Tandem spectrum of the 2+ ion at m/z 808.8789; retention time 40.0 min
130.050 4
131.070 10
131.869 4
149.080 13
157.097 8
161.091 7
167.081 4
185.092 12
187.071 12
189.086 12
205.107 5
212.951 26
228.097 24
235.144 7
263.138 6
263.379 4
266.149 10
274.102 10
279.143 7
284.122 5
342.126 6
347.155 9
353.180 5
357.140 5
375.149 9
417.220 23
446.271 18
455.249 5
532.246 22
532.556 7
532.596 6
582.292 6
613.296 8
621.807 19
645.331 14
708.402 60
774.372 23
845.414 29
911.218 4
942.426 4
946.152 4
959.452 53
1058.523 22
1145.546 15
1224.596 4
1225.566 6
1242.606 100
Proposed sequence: TSGEPSVNAEIDQNR
Assignment confidence: confident
PTMs: none
Elemental formula: C64H105N21O28
Calculated mass: 1615.7438 Da
Precursor mass error: -0.3 ppm
Bonds covered: 10 of 14
Protein match: Telomere-associated protein RIF1 (Rif1, Q6PR54)
Order not fixed by the main ion series: T1-S2, G3-E4, Q13-R15
Assigned peaks:
130.050 4 unknown
131.070 10 unknown
131.869 4 unknown
149.080 13 unknown
157.097 8 PS-28 internal
161.091 7 a2
167.081 4 PS-18 internal
185.092 12 PS internal
187.071 12 GE internal
189.086 12 b2
205.107 5 unknown
212.951 26 unknown
228.097 24 b3-18
235.144 7 unknown
263.138 6 unknown
263.379 4 unknown
266.149 10 unknown
274.102 10 SGE internal
279.143 7 unknown
284.122 5 GEP internal
342.126 6 unknown
347.155 9 a4
353.180 5 unknown
357.140 5 b4-18
375.149 9 b4
417.220 23 y3
446.271 18 unknown
455.249 5 unknown
532.246 22 y4
532.556 7 unknown
532.596 6 unknown
582.292 6 unknown
613.296 8 y11-17^2
621.807 19 y11^2
645.331 14 y5
708.402 60 unknown
774.372 23 y6
845.414 29 y7
911.218 4 unknown
942.426 4 y8-17
946.152 4 unknown
959.452 53 y8
1058.523 22 y9
1145.546 15 y10
1224.596 4 y11-18
1225.566 6 unknown
1242.606 100 y11

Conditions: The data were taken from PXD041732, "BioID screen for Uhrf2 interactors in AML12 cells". Sample species: Mus musculus. The proteins were cleaved with trypsin. Mass spectrometer used: Q Exactive HF.